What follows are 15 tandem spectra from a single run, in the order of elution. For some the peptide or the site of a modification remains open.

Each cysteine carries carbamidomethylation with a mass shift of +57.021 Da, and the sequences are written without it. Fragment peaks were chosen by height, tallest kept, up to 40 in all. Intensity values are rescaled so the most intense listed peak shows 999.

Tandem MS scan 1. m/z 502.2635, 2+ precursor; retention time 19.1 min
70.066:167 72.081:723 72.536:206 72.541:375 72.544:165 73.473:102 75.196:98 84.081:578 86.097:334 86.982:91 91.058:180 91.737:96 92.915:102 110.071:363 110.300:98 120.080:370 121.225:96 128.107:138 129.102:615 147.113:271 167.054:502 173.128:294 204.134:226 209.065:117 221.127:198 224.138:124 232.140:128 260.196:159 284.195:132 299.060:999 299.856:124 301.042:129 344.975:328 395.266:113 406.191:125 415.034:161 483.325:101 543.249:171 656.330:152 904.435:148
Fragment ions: {"y1+": 147.113, "y2+": 204.134, "y4+": 406.191, "y5+": 543.249, "y6+": 656.330, "y8+": 904.435, "y1-H2O+": 129.102, "a2+": 173.128, "Imm-V": 72.081, "Imm-K-NH3": 84.081, "Imm-L/I": 86.097, "Imm-H": 110.071, "Imm-F": 120.080}
Assignment: VTFLHSN(deam)GK (prob. 80%)
Measured neutral mass: 1002.512 Da

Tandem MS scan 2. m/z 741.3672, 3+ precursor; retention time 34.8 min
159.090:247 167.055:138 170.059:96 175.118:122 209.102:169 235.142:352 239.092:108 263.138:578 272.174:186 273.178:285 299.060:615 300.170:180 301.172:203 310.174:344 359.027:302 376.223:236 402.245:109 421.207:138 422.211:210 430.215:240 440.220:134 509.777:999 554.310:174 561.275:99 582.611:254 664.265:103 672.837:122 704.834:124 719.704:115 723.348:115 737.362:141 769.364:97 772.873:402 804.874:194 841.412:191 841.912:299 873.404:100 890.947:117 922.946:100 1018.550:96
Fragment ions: {"y1+": 175.118, "y4+": 402.245, "y9+": 1018.550, "y9++": 509.777, "y13++": 704.834, "y14++": 769.364, "y15++": 804.874, "y16++": 873.404, "y17++": 922.946, "b2+": 263.138, "b3+": 376.223, "y13-CH4SO++": 672.837, "y14-CH4SO++": 737.362, "y16-CH4SO++": 841.412, "y17-CH4SO++": 890.947, "a2+": 235.142, "y16-CH4SO++ isotope": 841.912}
Assignment: YVIVHAEGM(ox)ADHPRPELGGR isolated at M+2 (prob. 90%)
Chemical formula: C96H150N30O29S
Share of listed intensity explained: 45%
Measured neutral mass: 2221.080 Da (M+2 peak)
Order not fixed by the main ion series: Y1-V2, G8-D11, H12-E16, L17-G19

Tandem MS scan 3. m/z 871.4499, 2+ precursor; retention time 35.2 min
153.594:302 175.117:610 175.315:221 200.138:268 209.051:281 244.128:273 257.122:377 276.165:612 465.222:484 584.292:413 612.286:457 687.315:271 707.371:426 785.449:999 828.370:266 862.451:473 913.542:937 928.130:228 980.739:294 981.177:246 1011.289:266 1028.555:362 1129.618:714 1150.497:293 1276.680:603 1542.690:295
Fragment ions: {"y1+": 175.117, "y2+": 276.165, "y7+": 785.449, "y8+": 913.542, "y9+": 1028.555, "y10+": 1129.618, "y11+": 1276.680, "y12++": 707.371, "b3+": 257.122, "b5+": 465.222, "b6+": 612.286, "b8+": 828.370, "a6+": 584.292, "parent-NH3++": 862.451, "int. DK": 244.128}
Assignment: AQGAHFTDKPLGLETR isolated at M+1 (prob. 99%)
Chemical formula: C76H121N23O24
Share of listed intensity explained: 73%
Measured neutral mass: 1740.885 Da (M+1 peak)
Order not fixed by the main ion series: A1-G3, P10-E14

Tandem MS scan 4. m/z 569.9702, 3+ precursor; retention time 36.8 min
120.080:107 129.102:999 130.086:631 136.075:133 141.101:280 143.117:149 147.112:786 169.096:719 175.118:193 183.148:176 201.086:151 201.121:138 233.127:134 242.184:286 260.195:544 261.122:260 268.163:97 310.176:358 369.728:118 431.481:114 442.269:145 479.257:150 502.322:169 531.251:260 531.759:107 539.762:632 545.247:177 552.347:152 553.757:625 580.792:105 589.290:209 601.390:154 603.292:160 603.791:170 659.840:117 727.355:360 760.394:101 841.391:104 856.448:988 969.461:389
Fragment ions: {"y1+": 147.112, "y2+": 260.195, "y4+": 502.322, "y5+": 601.390, "y6++": 369.728, "b6+": 727.355, "b7+": 841.391, "b8+": 969.461, "b9++": 553.757, "b10++": 603.292, "b11++": 659.840, "y1-H2O+": 129.102, "y1-NH3+": 130.086, "y2-H2O+": 242.184, "b9-NH3++": 545.247, "int. HVLE": 479.257, "b10++ isotope": 603.791}
Assignment: MNRPIDNQHVLEIK isolated at M+1 (prob. 99%)
Chemical formula: C73H123N23O22S
Share of listed intensity explained: 51%
Measured neutral mass: 1706.889 Da (M+1 peak)
Order not fixed by the main ion series: M1-D6

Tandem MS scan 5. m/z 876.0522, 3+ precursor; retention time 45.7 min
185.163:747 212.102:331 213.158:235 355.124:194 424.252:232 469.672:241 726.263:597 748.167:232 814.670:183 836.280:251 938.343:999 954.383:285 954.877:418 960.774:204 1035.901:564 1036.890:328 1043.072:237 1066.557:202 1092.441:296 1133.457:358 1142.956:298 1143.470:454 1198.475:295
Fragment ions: {"y6+": 726.263, "y8+": 938.343, "y8++": 469.672, "y17++": 954.383, "y18++": 1035.901, "y19++": 1092.441, "y20++": 1142.956, "b2+": 213.158, "y6-NH3++": 355.124, "y21-NH3++": 1198.475, "b4-H2O+": 424.252, "a2+": 185.163, "y17++ isotope": 954.877}
Assignment: LVQTLYCERPPASGDPDSCGSCR isolated at M+1 (prob. 90%)
Chemical formula: C106H169N33O39S3
Share of listed intensity explained: 66%
Measured neutral mass: 2625.135 Da (M+1 peak)
Order not fixed by the main ion series: L1-V2, C7-D15, P16-D17, S18-R23

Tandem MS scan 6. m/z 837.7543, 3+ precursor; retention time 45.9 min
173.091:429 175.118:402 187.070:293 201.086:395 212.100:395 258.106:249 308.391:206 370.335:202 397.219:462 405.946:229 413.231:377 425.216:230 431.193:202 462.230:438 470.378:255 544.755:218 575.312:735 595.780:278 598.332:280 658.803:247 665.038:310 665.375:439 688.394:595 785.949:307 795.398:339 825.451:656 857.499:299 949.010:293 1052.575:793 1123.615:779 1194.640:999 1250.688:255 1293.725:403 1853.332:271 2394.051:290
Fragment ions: {"y1+": 175.118, "y4+": 462.230, "y5+": 575.312, "y6+": 688.394, "y7+": 825.451, "y7++": 413.231, "y10+": 1052.575, "y11+": 1123.615, "y12+": 1194.640, "y13+": 1293.725, "b2+": 201.086, "b7++": 431.193, "b11++": 658.803, "a2+": 173.091, "int. QE": 258.106}
Assignment: AECEKDKQEVVAAGGLHILGTER isolated at M+1 (prob. 98%)
Chemical formula: C105H176N32O37S
Share of listed intensity explained: 57%
Measured neutral mass: 2510.241 Da (M+1 peak)
Order not fixed by the main ion series: A1-E2, C3-K7, Q8-V10, G14-L16, G20-E22

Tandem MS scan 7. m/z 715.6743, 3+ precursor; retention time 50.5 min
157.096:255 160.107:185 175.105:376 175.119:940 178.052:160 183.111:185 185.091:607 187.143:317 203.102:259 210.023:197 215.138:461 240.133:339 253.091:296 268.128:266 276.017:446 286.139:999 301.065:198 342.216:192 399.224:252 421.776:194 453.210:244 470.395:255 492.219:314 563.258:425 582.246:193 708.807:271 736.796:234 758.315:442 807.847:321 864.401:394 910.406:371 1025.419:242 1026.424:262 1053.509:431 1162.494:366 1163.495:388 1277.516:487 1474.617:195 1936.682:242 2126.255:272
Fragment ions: {"y1+": 175.119, "y4+": 492.219, "y5+": 563.258, "y8+": 910.406, "y9+": 1025.419, "y10+": 1162.494, "y11+": 1277.516, "y13++": 758.315, "y14++": 807.847, "y15++": 864.401, "b2+": 203.102, "b2-H2O+": 185.091, "b3-H2O+": 286.139, "b4-H2O+": 399.224, "a2+": 175.105, "int. TI-CO": 187.143, "int. TI": 215.138, "int. HD": 253.091, "int. VTHD": 453.210, "y9+ isotope": 1026.424, "y10+ isotope": 1163.495}
Assignment: TTTILVTHDHDEAFAMADR isolated at M+1 (prob. 99%)
Chemical formula: C91H142N26O32S
Share of listed intensity explained: 65%
Measured neutral mass: 2144.001 Da (M+1 peak)
Order not fixed by the main ion series: T3-I4, T7-H8, E12-F14, M16-D18

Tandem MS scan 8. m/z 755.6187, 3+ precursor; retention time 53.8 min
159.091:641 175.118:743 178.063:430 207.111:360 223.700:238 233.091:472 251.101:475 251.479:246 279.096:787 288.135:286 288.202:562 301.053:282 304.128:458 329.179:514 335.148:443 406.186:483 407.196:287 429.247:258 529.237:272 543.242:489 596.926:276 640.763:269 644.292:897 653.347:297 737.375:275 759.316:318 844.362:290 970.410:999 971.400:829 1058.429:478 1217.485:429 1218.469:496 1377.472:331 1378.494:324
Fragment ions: {"y1+": 175.118, "y2+": 335.148, "y3+": 406.186, "y4+": 543.242, "y5+": 644.292, "y6+": 759.316, "y8+": 971.400, "y9+": 1058.429, "y10+": 1218.469, "y11+": 1378.494, "b2+": 279.096, "a2+": 251.101, "int. TW": 288.135, "Imm-W": 159.091}
Assignment: YDSSFTWCCSPN(deam)DTHACR (prob. 95%)
Chemical formula: C93H129N27O34S3
Share of listed intensity explained: 50%
Measured neutral mass: 2263.834 Da
Order not fixed by the main ion series: Y1-D2, S3-W7, P11-N12

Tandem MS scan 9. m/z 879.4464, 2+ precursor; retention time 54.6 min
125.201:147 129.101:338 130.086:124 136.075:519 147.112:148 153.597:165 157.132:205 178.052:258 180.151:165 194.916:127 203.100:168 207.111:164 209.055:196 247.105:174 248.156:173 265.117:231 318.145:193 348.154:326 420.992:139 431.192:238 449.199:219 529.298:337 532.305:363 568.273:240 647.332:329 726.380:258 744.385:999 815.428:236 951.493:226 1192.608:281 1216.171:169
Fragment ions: {"y1+": 147.112, "y2+": 248.156, "y5+": 532.305, "y6+": 647.332, "y7+": 744.385, "y8+": 815.428, "y11+": 1192.608, "b2+": 203.100, "y1-H2O+": 129.101, "y1-NH3+": 130.086, "y7-H2O+": 726.380, "b3-H2O+": 348.154, "b4-H2O+": 449.199, "int. TY-H2O": 247.105, "int. TY": 265.117, "Imm-Y": 136.075}
Assignment: TTYTVTYIAPN(deam)GQVTK (prob. 98%)
Chemical formula: C79H124N18O27
Share of listed intensity explained: 62%
Measured neutral mass: 1756.878 Da
Order not fixed by the main ion series: Y3-V5, T6-I8, G12-V14

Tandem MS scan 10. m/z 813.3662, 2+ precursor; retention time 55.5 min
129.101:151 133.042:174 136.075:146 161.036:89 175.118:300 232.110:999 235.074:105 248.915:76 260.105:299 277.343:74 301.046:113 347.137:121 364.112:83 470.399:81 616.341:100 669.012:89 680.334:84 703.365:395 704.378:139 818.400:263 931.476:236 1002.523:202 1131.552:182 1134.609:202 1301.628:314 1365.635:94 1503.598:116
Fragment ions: {"y1+": 175.118, "y5+": 616.341, "y6+": 703.365, "y7+": 818.400, "y8+": 931.476, "y9+": 1002.523, "y10+": 1131.552, "y12+": 1365.635, "b2+": 260.105, "b3+": 347.137, "y12-CH4SO+": 1301.628, "a1+": 133.042, "a2+": 232.110, "int. SM(ox)": 235.074}
Assignment: CVSM(ox)EALDSALQER isolated at M+1 (prob. 99%)
Chemical formula: C64H109N19O26S2
Share of listed intensity explained: 72%
Measured neutral mass: 1624.718 Da (M+1 peak)
Order not fixed by the main ion series: C1-V2, A10-E13

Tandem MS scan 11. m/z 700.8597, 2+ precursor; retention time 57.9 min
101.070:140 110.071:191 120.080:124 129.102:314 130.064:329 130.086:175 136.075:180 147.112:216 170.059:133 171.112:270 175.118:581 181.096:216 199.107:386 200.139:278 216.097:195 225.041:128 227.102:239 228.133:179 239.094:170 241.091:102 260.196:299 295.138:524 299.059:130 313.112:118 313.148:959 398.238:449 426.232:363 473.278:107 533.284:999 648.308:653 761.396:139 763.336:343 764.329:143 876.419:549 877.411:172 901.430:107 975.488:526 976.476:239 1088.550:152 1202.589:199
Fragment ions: {"y1+": 175.118, "y4+": 533.284, "y5+": 648.308, "y6+": 763.336, "y7+": 876.419, "y8+": 975.488, "b2+": 199.107, "b3+": 313.148, "b4+": 426.232, "b2-H2O+": 181.096, "b3-H2O+": 295.138, "a2+": 171.112, "a4+": 398.238, "int. NI-CO": 200.139, "int. TN": 216.097, "int. NI": 228.133}
Assignment: PTNIVIDN(deam)NLMR (prob. 95%)
Chemical formula: C59H101N17O20S
Share of listed intensity explained: 64%
Measured neutral mass: 1399.705 Da
Order not fixed by the main ion series: P1-T2, N9-M11

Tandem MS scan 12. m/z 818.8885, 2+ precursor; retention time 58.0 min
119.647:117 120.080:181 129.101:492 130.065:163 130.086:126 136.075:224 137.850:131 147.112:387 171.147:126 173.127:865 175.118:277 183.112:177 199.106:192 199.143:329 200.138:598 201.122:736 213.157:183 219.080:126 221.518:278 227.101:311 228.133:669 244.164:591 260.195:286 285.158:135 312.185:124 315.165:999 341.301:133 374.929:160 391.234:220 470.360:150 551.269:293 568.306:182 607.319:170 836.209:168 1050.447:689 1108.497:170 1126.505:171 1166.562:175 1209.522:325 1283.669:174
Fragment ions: {"y1+": 147.112, "y2+": 244.164, "y3+": 391.234, "y4+": 551.269, "y9+": 1050.447, "b2+": 201.122, "b3+": 315.165, "y1-H2O+": 129.101, "y1-NH3+": 130.086, "b2-H2O+": 183.112, "b6-H2O+": 568.306, "a2+": 173.127, "int. TP": 199.106, "int. IN-CO": 200.138, "int. PE": 227.101, "int. IN": 228.133, "Imm-F": 120.080}
Assignment: SINIGTPEASDCFPK isolated at M+1 (prob. 99%)
Chemical formula: C70H110N18O25S
Share of listed intensity explained: 64%
Measured neutral mass: 1635.762 Da (M+1 peak)
Order not fixed by the main ion series: S1-I2, I4-T6, P7-D11

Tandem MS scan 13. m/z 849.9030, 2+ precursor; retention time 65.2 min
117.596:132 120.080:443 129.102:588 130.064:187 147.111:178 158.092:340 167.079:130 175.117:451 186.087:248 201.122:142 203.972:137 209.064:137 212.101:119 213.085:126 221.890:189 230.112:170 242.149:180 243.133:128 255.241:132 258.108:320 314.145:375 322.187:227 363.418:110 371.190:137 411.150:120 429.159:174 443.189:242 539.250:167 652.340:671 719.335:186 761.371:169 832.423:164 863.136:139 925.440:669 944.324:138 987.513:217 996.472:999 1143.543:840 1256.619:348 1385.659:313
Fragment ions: {"y1+": 175.117, "y6+": 652.340, "y9+": 925.440, "y10+": 996.472, "y11+": 1143.543, "y12+": 1256.619, "y13+": 1385.659, "b2+": 186.087, "b3+": 314.145, "b4+": 443.189, "b5-NH3+": 539.250, "a2+": 158.092, "int. AGT-H2O": 212.101, "int. AGT": 230.112, "int. EL": 243.133, "int. QE": 258.108, "int. QEL": 371.190, "Imm-F": 120.080}
Assignment: NAQELFAGTN(deam)GSGLYR (prob. 95%)
Chemical formula: C73H111N21O26
Share of listed intensity explained: 64%
Measured neutral mass: 1697.791 Da
Order not fixed by the main ion series: N1-A2, G8-N10, G11-Y15

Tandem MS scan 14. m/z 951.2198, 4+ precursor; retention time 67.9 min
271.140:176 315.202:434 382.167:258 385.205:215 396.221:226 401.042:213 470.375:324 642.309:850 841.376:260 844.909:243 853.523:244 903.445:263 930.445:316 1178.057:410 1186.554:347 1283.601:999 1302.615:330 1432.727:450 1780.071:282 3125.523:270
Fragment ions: {"y9+": 903.445, "y12+": 1186.554, "y13+": 1283.601, "y13++": 642.309, "y16++": 844.909, "y27+++": 930.445, "b5-H2O+": 396.221, "int. DGIV": 385.205}
Assignment: TAGLADGIVITPSHNPPEDGGIKYNPPEGGPADTDVTK isolated at M+1 (prob. 50%); else TAGLADGIVITPSHNPPEDGGIKYN(deam)PPEGGPADTDVTK (prob. 5%)
Either deamidation, or the instrument picked a heavier isotope.
Measured neutral mass: 3800.850 Da (M+1 peak)

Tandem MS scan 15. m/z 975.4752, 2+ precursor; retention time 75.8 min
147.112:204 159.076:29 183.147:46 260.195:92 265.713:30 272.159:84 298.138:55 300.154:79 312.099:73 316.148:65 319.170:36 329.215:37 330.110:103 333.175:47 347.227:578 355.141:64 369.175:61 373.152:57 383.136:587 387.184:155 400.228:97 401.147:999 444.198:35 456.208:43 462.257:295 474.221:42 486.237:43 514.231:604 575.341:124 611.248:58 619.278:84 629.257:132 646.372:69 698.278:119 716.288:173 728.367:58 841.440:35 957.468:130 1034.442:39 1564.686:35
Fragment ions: {"y4+": 400.228, "y7+": 728.367, "y8+": 841.440, "y14+": 1564.686, "b2+": 159.076, "b3+": 272.159}
Assignment: SALITACDEFLAQEPAGR isolated at M+1 (prob. 55%)
Measured neutral mass: 1948.936 Da (M+1 peak)

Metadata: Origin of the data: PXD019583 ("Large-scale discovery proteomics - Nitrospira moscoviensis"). Taxonomy: Nitrospira moscoviensis. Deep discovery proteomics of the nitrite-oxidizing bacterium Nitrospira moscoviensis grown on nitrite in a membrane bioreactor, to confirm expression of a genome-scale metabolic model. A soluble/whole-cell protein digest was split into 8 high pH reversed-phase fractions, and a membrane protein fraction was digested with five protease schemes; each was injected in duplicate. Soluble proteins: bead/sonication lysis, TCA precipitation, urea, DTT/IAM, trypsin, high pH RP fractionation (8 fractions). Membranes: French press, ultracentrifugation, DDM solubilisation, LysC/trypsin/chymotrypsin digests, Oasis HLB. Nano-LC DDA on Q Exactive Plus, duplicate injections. Conditions of this sample: run type: fraction series; strain: M-1; genome: NZ_CP011801.1; material: cells; medium: NOB mineral salts medium with nitrite; setting: membrane bioreactor, steady state; extract: soluble protein fraction, high pH reversed-phase fractionated; fraction: high pH fraction 4. Protease used: trypsin.